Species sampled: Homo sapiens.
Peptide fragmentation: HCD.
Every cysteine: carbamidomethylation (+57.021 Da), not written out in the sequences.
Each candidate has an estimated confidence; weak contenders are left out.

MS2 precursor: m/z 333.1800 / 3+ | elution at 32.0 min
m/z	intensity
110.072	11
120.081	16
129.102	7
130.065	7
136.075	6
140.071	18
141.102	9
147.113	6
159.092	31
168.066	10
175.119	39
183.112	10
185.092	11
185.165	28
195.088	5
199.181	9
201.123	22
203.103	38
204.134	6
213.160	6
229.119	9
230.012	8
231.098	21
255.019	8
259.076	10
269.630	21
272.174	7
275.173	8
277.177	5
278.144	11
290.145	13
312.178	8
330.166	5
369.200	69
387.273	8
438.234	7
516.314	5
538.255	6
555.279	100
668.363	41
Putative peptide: TEVLWGHR
Confidence: secure, 99%
Other contenders: none
Molecular formula: C45H68N14O12
Precursor mass error: +4.1 ppm
Bonds covered: 6 of 7
Taxon: Homo sapiens
Observed mass: 996.518 Da
Identified fragments:
y(1): 175.119
y(2): 312.178
y(3): 369.200
y(4): 555.279
y(4)++: 278.144
y(5): 668.363
b(2): 231.098
b(3): 330.166
y(4)-NH3: 538.255
y(4)-NH3++: 269.630
a(2): 203.103
int. VL-CO: 185.165
int. GH: 195.088
int. EV-CO: 201.123
int. VL: 213.160
int. EV: 229.119
immonium H: 110.072
immonium W: 159.092